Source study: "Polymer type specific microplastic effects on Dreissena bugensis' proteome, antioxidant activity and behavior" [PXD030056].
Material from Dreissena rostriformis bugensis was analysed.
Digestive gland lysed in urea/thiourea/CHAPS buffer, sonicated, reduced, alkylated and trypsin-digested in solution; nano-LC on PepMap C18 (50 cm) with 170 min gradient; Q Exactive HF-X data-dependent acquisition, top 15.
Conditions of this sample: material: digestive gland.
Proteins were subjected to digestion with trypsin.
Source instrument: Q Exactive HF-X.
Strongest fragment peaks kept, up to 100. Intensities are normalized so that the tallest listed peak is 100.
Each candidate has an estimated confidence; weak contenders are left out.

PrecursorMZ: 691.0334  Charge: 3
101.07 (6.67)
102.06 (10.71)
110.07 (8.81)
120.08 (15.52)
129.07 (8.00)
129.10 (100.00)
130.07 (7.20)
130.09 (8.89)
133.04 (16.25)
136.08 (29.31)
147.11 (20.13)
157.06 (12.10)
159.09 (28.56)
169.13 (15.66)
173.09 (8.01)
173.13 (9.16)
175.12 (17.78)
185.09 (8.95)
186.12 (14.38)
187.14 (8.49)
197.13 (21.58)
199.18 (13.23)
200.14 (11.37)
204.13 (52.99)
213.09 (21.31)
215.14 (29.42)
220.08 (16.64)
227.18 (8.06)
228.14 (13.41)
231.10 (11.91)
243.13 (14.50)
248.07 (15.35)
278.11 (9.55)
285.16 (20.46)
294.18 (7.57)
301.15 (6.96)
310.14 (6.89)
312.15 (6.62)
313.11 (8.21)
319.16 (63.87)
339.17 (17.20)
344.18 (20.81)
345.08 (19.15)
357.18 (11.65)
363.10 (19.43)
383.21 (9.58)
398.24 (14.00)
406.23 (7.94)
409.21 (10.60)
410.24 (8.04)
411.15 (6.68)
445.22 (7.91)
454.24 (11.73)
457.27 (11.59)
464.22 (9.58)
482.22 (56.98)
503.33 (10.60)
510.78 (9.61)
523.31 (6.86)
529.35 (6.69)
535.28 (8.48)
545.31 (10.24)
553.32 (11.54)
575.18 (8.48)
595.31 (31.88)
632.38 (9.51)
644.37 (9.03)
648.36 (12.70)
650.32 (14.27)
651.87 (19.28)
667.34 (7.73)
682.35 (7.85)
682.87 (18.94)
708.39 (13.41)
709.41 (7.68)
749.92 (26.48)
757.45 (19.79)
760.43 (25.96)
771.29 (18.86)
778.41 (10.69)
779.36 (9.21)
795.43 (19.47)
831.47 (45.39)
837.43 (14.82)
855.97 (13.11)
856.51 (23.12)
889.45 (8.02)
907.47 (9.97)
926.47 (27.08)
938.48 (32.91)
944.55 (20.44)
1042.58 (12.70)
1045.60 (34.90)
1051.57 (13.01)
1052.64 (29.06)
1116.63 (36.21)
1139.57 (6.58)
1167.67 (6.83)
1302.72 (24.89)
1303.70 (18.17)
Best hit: KSATFDKELLTEILYN[Deamidated]GK
Reliability: very strong
Molecular formula: C94H151N21O31
Mass error: -4.9 ppm
Matched intensity: 36%
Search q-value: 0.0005
Protein: Acyl-coenzyme A oxidase (DPMN_183113, A0A9D4DHL7)
Labelled peaks: 102.06 Imm-E, 120.08 Imm-F, 129.10 y1-H2O, 130.09 y1-NH3, 136.08 Imm-Y, 147.11 y1, 186.12 y2-H2O, 204.13 y2, 301.15 y3-H2O, 319.16 y3, 344.18 internal-LTE, 445.22 b8-H2O^2, 457.27 internal-ELLT, 464.22 y4-H2O, 482.22 y4, 510.78 b9^2, 535.28 b5, 595.31 y5, 650.32 b6, 682.35 b12^2, 708.39 y6, 778.41 b7, 837.43 y7, 889.45 b8-H2O, 907.47 b8, 938.48 y8, 1051.57 y9